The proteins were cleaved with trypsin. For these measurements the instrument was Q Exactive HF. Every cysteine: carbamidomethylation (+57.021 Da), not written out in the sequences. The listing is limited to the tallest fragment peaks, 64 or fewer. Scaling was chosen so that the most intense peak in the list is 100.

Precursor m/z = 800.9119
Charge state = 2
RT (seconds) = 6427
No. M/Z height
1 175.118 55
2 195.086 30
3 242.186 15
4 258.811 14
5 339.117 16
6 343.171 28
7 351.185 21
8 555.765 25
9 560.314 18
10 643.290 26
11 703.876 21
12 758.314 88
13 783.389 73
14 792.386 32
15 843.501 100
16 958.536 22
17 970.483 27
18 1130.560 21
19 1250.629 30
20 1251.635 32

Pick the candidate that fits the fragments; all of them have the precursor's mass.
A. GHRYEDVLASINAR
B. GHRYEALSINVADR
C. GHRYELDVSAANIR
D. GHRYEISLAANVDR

Option A, GHRYEDVLASINAR.

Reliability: 0.99
Ion assignments: 175.118 = y1 | 560.314 = y5 | 843.501 = y8 | 958.536 = y9 | 1250.629 = y11 | 703.876 = y12++ | 195.086 = b2 | 351.185 = b3 | 643.290 = b5 | 758.314 = b6 | 970.483 = b8 | 343.171 = y3-NH3 | 555.765 = b10-H2O++ | 792.386 = precursor-NH3++ | 1251.635 = y11 iso1